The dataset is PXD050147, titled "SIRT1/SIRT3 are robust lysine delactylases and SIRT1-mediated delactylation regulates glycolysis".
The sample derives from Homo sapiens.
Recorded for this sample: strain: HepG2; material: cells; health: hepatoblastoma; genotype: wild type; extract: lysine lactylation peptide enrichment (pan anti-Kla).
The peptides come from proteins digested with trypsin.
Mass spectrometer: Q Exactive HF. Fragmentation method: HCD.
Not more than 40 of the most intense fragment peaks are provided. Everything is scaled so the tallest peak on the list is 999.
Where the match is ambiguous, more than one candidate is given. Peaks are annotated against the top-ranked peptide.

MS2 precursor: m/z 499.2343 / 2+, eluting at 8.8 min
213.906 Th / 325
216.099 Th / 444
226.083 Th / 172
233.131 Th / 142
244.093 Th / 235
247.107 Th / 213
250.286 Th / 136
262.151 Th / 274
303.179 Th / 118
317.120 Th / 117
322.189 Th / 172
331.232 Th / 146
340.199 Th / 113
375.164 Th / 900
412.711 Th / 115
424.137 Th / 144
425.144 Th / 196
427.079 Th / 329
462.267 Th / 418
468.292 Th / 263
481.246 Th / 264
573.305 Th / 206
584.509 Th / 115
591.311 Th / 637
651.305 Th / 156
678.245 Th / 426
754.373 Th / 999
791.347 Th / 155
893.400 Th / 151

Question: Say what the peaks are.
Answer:
  216.10 a2
  226.08 b2-H2O
  244.09 b2
  262.15 y2
  462.27 y3
  573.31 y4-H2O
  591.31 y4
  754.37 y5

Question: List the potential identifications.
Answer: NEYEK(+72.02)SR
Probability correct: 90%